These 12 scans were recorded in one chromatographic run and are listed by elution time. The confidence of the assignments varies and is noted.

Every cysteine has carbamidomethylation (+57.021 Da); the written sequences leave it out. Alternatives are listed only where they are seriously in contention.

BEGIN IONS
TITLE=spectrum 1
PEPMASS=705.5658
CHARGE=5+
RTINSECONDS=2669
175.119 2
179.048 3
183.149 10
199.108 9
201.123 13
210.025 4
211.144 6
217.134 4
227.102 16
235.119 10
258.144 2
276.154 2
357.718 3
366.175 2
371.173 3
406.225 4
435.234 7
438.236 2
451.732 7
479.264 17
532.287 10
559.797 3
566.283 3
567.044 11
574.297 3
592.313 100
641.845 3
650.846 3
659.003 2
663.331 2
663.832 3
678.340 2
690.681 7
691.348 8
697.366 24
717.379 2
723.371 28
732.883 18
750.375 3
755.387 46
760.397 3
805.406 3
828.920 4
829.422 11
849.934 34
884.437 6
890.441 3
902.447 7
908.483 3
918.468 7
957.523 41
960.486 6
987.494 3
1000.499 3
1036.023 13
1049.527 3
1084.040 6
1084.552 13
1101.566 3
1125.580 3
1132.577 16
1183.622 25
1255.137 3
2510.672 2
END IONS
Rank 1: IPPSIHPLCPFPPPHHPHPYPRPHGHGPPPR selected as M+1
Reliability: 85%
Alternative assignments: something else (confidence 15%)
Modifications: only the fixed ones
Explained intensity: 31%
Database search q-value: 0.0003
Protein: Alpha-2-HS-glycoprotein 1 (ahsg1, A0A1S3KKE9)
Residues the ladder does not order: I1-P2, P3-F11, P14-H15, P17-H18, P19-H24, G25-P29
Peak labels: {"175.119": "y1", "717.379": "y7", "732.883": "y13(2+)", "849.934": "y15(2+)", "918.468": "y16(2+)", "690.681": "y18(3+)", "1084.040": "y19(2+)", "1132.577": "y20(2+)", "755.387": "y20(3+)", "211.144": "b2", "1084.552": "b29(3+)", "183.149": "a2", "371.173": "int PLC", "435.234": "int PSIH", "532.287": "int PPSIH", "566.283": "int PPPHH", "663.331": "int PPPHHP"}

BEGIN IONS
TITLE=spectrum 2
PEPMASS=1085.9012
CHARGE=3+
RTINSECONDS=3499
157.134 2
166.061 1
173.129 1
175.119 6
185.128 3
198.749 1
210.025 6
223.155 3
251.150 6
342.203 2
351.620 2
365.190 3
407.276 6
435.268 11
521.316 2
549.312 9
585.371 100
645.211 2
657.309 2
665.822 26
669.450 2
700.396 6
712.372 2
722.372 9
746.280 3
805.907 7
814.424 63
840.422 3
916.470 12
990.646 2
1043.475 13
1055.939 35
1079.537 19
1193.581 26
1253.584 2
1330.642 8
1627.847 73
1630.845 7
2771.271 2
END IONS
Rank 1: LPYSAVRN(deam)EQLEVKAILHNYSEDPITVR
Reliability: 65%
Alternative assignments: LPYSAVRNEQ(deam)LEVKAILHNYSEDPITVR (confidence 15%); LPYSAVRNEQLEVKAILHNYSEDPITVR selected as M+1 (confidence 10%)
The 1 Da shift has two readings: isotope or deamidation.
Peak labels for the leading candidate: {"175.119": "y1", "585.371": "y5", "700.396": "y6", "916.470": "y8", "1079.537": "y9", "1193.581": "y10", "1330.642": "y11", "665.822": "y11(2+)", "722.372": "y12(2+)", "1627.847": "y14", "814.424": "y14(2+)", "657.309": "y11-NH3(2+)", "805.907": "y14-NH3(2+)", "157.134": "int AI-CO", "185.128": "int AI", "223.155": "int LH-CO", "251.150": "int LH", "342.203": "int LEV", "365.190": "int LHN", "435.268": "int AILH"}

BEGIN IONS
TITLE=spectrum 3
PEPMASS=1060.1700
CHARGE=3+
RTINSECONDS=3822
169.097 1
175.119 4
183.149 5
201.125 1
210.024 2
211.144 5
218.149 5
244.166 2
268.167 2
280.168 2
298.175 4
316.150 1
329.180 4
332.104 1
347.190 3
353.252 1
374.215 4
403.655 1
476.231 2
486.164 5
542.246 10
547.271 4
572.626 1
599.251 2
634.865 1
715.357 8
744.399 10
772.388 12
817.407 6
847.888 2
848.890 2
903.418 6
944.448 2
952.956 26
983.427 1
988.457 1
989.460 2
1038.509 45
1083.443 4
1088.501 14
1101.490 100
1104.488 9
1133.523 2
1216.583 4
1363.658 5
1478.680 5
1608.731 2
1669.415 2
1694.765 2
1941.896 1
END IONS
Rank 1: AIDGIRNTTFKDDSCSHTLGETNPWWR selected as M+1
Reliability: 55%
Alternative assignments: something else (confidence 45%)
Peak labels: {"175.119": "y1", "547.271": "y3", "988.457": "y7", "1694.765": "b15", "847.888": "b15(2+)", "715.357": "b13-H2O(2+)", "989.460": "y7 isotope"}

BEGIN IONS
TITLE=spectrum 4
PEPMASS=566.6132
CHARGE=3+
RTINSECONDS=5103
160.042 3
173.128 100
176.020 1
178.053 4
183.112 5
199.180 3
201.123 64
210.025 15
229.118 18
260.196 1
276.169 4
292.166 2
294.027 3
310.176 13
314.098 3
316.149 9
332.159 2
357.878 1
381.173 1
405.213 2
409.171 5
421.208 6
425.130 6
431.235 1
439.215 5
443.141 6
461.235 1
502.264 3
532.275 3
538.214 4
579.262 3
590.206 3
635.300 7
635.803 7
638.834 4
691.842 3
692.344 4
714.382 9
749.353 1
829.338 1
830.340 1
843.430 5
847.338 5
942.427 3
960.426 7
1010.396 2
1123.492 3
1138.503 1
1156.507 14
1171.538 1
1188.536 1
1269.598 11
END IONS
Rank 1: SIDLLD(-h2o)DTEFKEYK
Reliability: 40%
Alternative assignments: SIDLLDD(-h2o)TEFKEYK (confidence 40%); SIDLLDDT(-h2o)EFKEYK (confidence 10%)
The site of the modification is ambiguous.
Protein: Apolipoprotein A-I (APOA1, B5XBH3)
Peak labels for the leading candidate: {"310.176": "y2", "439.215": "y3", "714.382": "y5", "843.430": "y6", "1156.507": "y9", "1269.598": "y10", "635.300": "y10(2+)", "691.842": "y11(2+)", "749.353": "y12(2+)", "201.123": "b2", "316.149": "b3", "292.166": "y2-H2O", "421.208": "y3-H2O", "1138.503": "y9-H2O", "183.112": "b2-H2O", "173.128": "a2", "229.118": "int ID", "276.169": "int FK", "314.098": "int D(-h2o)DT", "405.213": "int EFK", "443.141": "int D(-h2o)DTE", "635.803": "y10(2+) isotope", "692.344": "y11(2+) isotope"}

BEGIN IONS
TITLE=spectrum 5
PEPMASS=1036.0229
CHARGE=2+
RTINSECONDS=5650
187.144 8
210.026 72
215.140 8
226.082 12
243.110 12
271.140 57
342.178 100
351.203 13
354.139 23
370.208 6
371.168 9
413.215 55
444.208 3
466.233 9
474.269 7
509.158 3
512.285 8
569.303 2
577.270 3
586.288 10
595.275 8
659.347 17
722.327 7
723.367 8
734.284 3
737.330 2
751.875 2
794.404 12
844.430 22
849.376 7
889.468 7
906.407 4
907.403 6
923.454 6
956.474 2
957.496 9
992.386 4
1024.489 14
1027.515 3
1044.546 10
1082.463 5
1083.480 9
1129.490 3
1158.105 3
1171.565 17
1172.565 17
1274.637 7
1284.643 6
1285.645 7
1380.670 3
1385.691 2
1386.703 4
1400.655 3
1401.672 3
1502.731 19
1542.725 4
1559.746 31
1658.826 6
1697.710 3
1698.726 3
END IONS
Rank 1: (carb)-VQAAVGPMTESLGQGQGQAAK
Reliability: 90%
Alternative assignments: none in contention
Modifications: carbamylation on the N-terminus
Explained intensity: 54%
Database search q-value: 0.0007
Protein: Apolipoprotein A-II (LOC106605687, A0A1S3RYP1)
Residues the ladder does not order: V1-Q2, P7-M8, T9-E10, S11-L12, G15-Q16, G17-K21
Peak labels: {"474.269": "y5", "659.347": "y7", "844.430": "y9", "1044.546": "y11", "1274.637": "y13", "1502.731": "y15", "751.875": "y15(2+)", "1559.746": "y16", "1658.826": "y17", "271.140": "b2", "342.178": "b3", "413.215": "b4", "512.285": "b5", "569.303": "b6", "1284.643": "b13", "1542.725": "y16-NH3", "956.474": "y20-NH3(2+)", "1027.515": "precursor-NH3(2+)", "243.110": "int GQG", "370.208": "int QAAV", "371.168": "int GQGQ", "1285.645": "b13 isotope"}

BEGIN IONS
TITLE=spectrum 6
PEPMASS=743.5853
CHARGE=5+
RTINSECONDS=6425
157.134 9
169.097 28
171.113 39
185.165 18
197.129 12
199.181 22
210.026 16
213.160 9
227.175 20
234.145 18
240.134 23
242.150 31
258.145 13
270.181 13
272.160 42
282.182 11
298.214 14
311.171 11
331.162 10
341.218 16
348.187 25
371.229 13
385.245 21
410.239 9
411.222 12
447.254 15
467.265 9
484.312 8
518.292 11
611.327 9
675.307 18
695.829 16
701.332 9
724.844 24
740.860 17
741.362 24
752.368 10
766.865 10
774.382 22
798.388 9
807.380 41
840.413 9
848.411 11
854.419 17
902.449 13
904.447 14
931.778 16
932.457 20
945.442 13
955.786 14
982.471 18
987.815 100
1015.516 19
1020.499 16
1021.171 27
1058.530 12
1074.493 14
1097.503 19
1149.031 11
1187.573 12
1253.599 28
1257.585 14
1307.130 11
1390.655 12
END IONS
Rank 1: GIVSALIVPALEEEKNKDMATLHGVCGTNFAVNSK selected as M+1
Reliability: 65%
Alternative assignments: GIVSALIVPALEEEKN(deam)KDMATLHGVCGTNFAVNSK (confidence 20%); something else (confidence 15%)
The 1 Da shift has two readings: isotope or deamidation.
Protein: Apolipoprotein B-100 (LOC106571178, A0A1S3M854)
Peak labels for the leading candidate: {"234.145": "y2", "348.187": "y3", "447.254": "y4", "518.292": "y5", "1097.503": "y10", "1253.599": "y12", "1390.655": "y13", "695.829": "y13(2+)", "752.368": "y14(2+)", "1020.499": "y28(3+)", "171.113": "b2", "270.181": "b3", "331.162": "y3-NH3", "410.239": "b5-H2O", "240.134": "int VSA-H2O", "258.145": "int VSA", "272.160": "int SAL", "282.182": "int PAL", "298.214": "int ALI", "371.229": "int IVSA", "385.245": "int SALI", "411.222": "int PALE"}

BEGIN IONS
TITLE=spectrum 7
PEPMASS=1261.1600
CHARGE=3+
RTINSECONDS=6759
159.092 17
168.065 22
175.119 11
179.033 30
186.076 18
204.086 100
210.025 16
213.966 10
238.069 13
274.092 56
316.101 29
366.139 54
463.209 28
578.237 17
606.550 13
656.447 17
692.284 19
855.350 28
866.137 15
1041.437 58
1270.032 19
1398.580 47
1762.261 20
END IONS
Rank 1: FSTFDKDNDQWEESCAEMYGGGWWYNN(deam)CQR
Reliability: 55%
Alternative assignments: something else (confidence 45%)
Peak labels: {"175.119": "y1", "463.209": "y3", "578.237": "y4", "692.284": "y5", "855.350": "y6", "1041.437": "y7", "1398.580": "y11", "159.092": "W immonium"}

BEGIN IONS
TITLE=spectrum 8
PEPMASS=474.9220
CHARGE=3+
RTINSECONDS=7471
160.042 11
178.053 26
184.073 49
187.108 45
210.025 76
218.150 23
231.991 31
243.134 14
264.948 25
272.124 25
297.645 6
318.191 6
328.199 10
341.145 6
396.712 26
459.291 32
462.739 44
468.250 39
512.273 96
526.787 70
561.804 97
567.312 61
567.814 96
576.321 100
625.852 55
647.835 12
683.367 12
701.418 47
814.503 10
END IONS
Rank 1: unidentified

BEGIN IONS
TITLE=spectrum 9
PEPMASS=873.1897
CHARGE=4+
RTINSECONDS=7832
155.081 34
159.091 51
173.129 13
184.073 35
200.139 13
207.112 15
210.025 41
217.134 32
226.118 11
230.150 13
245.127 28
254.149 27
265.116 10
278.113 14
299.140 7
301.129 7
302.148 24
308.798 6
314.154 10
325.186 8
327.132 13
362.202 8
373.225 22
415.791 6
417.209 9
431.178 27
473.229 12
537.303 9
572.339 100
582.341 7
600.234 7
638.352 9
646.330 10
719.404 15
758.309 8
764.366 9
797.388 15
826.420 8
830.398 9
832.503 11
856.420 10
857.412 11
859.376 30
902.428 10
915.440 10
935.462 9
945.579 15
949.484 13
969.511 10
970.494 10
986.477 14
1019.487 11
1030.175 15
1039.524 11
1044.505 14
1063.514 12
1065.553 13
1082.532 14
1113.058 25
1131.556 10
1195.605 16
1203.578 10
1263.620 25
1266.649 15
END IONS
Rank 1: FPGVYTQVAHYFDWIRTHTGWSTVTKYNL selected as M+2
Reliability: 60%
Alternative assignments: something else (confidence 40%)
Peak labels: {"537.303": "y4", "638.352": "y5", "1039.524": "y17(2+)", "1113.058": "y18(2+)", "245.127": "b2", "302.148": "b3", "1263.620": "b11", "719.404": "y6-H2O", "1082.532": "b10-H2O", "217.134": "a2", "254.149": "int PGV", "417.209": "int PGVY", "159.091": "W immonium"}

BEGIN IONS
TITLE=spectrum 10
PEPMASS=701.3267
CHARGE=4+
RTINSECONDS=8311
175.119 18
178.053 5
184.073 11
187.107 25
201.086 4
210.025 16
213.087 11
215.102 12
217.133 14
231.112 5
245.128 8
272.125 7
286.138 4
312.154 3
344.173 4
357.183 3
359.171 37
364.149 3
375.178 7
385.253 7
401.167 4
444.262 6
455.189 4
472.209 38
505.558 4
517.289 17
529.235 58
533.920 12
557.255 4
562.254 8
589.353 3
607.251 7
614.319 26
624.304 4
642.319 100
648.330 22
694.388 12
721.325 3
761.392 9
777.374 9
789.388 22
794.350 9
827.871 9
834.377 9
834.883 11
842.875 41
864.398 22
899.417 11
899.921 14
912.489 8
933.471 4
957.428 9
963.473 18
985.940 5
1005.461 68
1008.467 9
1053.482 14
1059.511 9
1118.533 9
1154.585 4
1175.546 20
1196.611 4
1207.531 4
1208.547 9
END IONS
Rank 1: RAEDGIFTDIPFNIPDVSEMGVWR + a calcium ion in place of two protons (+37.947 Da) (site open)
Reliability: 90%
Alternative assignments: none in contention
Protein: Complement C4 (LOC106573398, A0ABM3EVL7)
Peak labels: {"175.119": "y1", "517.289": "y4", "648.330": "y5", "777.374": "y6", "864.398": "y7", "963.473": "y8", "607.251": "y10(2+)", "794.350": "y13(2+)", "842.875": "y14(2+)", "899.417": "y15(2+)", "357.183": "b3", "472.209": "b4", "529.235": "b5", "642.319": "b6", "789.388": "b7", "1005.461": "b9", "344.173": "y2-NH3", "455.189": "b4-NH3", "624.304": "b6-H2O", "761.392": "a7", "187.107": "int VS", "201.086": "int AE", "217.133": "int PF-CO", "245.128": "int PF", "286.138": "int DGI", "359.171": "int PFN", "364.149": "int FTD", "899.921": "y15(2+) isotope"}

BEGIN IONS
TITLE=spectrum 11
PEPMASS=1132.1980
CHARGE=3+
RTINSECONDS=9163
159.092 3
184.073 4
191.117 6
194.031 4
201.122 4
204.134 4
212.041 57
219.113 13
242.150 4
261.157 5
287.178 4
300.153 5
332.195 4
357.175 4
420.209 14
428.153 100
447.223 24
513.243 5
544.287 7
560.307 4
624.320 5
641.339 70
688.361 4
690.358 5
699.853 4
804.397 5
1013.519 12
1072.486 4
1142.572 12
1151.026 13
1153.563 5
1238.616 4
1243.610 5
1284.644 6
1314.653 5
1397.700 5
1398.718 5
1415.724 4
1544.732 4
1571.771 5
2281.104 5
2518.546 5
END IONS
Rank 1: TVMPYISTTPAKLLNPCTGDQN(deam)CTSPFSYK selected as M+2
Reliability: 20%
Alternative assignments: TVMPYISTTPAKLLN(deam)PCTGDQNCTSPFSYK selected as M+2 (confidence 15%); TVMPYISTTPAKLLNPCTGDQNCTSPFSYK selected as M+3 (confidence 5%); something else (confidence 60%)
The 1 Da shift has two readings: isotope or deamidation.
Peak labels for the leading candidate: {"544.287": "y4", "641.339": "y5", "201.122": "b2"}

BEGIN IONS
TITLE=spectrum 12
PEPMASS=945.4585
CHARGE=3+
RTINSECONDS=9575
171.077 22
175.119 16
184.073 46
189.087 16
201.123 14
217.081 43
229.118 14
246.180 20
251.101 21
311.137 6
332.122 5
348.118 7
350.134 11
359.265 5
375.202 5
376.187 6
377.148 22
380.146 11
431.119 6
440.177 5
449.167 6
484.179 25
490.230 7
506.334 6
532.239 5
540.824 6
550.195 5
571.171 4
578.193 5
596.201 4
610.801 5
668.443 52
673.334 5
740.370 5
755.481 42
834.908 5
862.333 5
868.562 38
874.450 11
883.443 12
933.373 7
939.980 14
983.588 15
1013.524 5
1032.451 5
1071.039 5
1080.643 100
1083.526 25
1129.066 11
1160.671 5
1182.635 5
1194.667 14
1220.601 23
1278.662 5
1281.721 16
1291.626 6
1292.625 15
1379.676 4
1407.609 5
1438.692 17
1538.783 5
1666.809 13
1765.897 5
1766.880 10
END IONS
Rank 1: TDYSLDNFLVEVFAHGFEEDFIVK
Reliability: 99%
Alternative assignments: none in contention
Modifications: none
Explained intensity: 32%
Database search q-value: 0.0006
Protein: Inter-alpha-trypsin inhibitor heavy chain H3 (LOC106582936, A0A1S3P3C3)
Residues the ladder does not order: T1-D2, S4-N7, E11-V12, G16-D20, V23-K24
Peak labels: {"246.180": "y2", "359.265": "y3", "506.334": "y4", "1083.526": "y9", "1220.601": "y10", "610.801": "y10(2+)", "1291.626": "y11", "1438.692": "y12", "1666.809": "y14", "1765.897": "y15", "883.443": "y15(2+)", "939.980": "y16(2+)", "1013.524": "y17(2+)", "217.081": "b2", "380.146": "b3", "874.450": "y15-H2O(2+)", "449.167": "b4-H2O", "189.087": "a2", "375.202": "int NFL", "376.187": "int EVF", "377.148": "int DNF", "490.230": "int LDNF"}

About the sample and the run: Taxonomy: Salmo salar. Sample conditions: material: blood plasma. Protein digestion was performed with trypsin. MS/MS acquired on Q Exactive.